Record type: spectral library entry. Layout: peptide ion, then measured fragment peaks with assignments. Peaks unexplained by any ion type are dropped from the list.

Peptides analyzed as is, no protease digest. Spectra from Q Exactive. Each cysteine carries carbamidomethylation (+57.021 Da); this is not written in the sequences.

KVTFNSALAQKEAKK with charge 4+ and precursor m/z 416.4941
147.1130|46 (y1), 228.1710|13 (b2),
329.2185|39 (b3), 346.2456|33 (y3),
401.7433|74 (y7^2+), 457.2766|37 (y4-18),
458.2855|100 (y8^2+), 475.2871|31 (y4),
476.2877|64 (b4), 493.8038|37 (y9^2+),
512.2941|41 (y14^3+), 537.3198|35 (y10^2+),
573.3013|28 (b5-17), 603.3817|71 (y5),
659.3482|12 (b6-18), 677.3613|11 (b6),
731.3762|14 (b7-17), 731.4410|25 (y6),
802.4800|54 (y7), 915.5640|12 (y8)
Match probability: 99%

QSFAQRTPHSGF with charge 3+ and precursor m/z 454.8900
166.0865|100 (y1), 198.0876|30 (b2-18),
223.1076|40 (y2), 310.1400|18 (y3),
322.1514|19 (internal PHS), 345.1563|11 (b3-18),
350.6800|11 (b6-18^2+), 392.2001|9 (y7-18^2+),
401.2047|22 (y7^2+), 447.1974|18 (y4),
448.8872|10 (prec-18^3+), 449.7319|21 (b8-18^2+),
465.2334|24 (y8^2+), 500.7525|76 (y9^2+),
518.2596|41 (b9-18^2+), 544.2520|21 (y5),
565.2759|19 (y10-18^2+), 574.2841|18 (y10^2+),
801.4050|23 (y7), 929.4570|10 (y8)
Match probability: 99%

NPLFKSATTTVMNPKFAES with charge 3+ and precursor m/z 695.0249
155.0816|6 (internal AT-18), 173.0924|7 (internal AT),
173.1289|6 (internal TV-28), 183.1493|10 (internal PL-28),
184.1086|8 (a2), 195.0767|9 (b2-17),
201.1237|6 (internal TV), 203.1027|10 (internal TT),
211.1440|7 (internal PL), 212.1032|44 (b2),
217.0820|35 (y2-18), 219.1124|6 (internal FA),
226.1548|64 (internal PK), 246.0910|8 (internal MN),
276.1710|12 (internal FK), 297.1924|7 (a3),
307.1762|7 (b3-18), 308.1603|25 (b3-17),
325.1875|50 (b3), 340.1996|21 (internal NPK),
348.1552|9 (internal FAE), 358.2132|7 (internal PLF),
373.2237|23 (internal PKF), 444.2617|13 (a4),
455.2286|10 (b4-17), 472.2558|28 (b4),
522.2802|29 (b10-18^2+), 531.2870|7 (b10^2+),
573.3049|69 (internal PKFAE), 637.8296|7 (b12-17^2+),
660.3380|9 (y6-18), 678.3464|100 (y6),
689.3449|10 (prec-17^3+), 792.3937|30 (y7),
859.4706|12 (b8), 923.4315|25 (y8),
960.5139|8 (b9), 1043.5481|20 (b10-18),
1061.5612|10 (b10)
Match probability: 99%